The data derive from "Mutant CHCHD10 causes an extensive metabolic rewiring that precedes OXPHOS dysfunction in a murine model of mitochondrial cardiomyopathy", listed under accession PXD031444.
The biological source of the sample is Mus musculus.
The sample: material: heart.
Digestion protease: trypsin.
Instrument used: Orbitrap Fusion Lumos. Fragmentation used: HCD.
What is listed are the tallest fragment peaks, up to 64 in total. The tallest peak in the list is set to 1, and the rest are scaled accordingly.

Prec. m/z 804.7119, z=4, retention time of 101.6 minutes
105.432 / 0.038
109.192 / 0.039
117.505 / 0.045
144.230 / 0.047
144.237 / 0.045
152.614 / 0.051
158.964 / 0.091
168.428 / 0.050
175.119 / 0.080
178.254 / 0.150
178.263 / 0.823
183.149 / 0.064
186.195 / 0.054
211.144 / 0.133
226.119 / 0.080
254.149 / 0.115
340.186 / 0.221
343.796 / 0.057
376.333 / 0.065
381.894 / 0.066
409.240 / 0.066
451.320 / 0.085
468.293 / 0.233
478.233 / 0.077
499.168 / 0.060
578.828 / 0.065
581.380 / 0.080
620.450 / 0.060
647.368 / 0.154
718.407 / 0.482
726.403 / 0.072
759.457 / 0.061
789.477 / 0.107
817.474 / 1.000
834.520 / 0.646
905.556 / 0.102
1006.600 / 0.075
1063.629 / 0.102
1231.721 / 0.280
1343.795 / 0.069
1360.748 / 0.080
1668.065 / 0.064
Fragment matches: 175.119 y1, 468.293 y4, 581.380 y5, 834.520 y8, 905.556 y9, 1006.600 y10, 1063.629 y11, 1231.721 y13, 1360.748 y14, 647.368 b4, 718.407 b5, 817.474 b6, 789.477 a6, 183.149 internal PL-CO, 211.144 internal PL, 226.119 internal PAG, 254.149 internal PGV, 340.186 internal PLE
Top hit: [+304.2071]-VEGGAVPLESSVLVTIEPAGTAPGVIPPVR 0.90
Modifications: a TMTpro tag on the N-terminus
Monoisotopic mass: 3214.8138 Da
Precursor mass error: +1.5 ppm
Matched intensity: 64%
Bond coverage: 12 of 29
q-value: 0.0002
From protein: Basement membrane-specific heparan sulfate proteoglycan core protein (Hspg2, E9PZ16)
Position in protein: 2409-2438
Taxon: Mus musculus
Precursor neutral mass: 3214.818 Da